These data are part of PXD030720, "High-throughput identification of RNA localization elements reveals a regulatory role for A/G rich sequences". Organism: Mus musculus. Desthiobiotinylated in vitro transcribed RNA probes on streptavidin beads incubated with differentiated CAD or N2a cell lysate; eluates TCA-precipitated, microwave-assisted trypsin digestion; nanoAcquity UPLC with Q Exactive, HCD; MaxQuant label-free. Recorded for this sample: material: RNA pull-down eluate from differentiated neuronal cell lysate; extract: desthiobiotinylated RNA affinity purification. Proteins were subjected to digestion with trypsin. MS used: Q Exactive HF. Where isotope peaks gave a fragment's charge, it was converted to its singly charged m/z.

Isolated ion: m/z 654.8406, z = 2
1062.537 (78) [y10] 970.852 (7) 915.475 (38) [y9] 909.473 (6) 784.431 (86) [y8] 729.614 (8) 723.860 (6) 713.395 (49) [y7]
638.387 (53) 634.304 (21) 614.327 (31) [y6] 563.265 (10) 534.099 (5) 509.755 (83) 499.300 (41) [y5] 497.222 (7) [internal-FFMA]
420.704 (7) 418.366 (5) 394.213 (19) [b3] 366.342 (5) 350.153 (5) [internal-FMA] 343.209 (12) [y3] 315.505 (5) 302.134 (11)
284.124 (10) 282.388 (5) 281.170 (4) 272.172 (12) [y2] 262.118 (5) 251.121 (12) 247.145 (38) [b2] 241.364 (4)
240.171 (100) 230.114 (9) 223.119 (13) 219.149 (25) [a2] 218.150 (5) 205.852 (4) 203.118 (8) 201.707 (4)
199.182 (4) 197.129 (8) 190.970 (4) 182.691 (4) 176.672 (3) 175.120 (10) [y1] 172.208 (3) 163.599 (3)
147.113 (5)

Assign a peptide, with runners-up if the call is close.
VFFMAVDGVAPR (confidence 99%)

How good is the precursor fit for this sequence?
theoretical_mz=654.8421; error=-2.3 ppm.

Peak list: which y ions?
y1, y2, y3, y5, y6, y7, y8, y9 and y10.

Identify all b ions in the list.
b2 and b3.

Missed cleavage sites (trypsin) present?
No missed cleavages.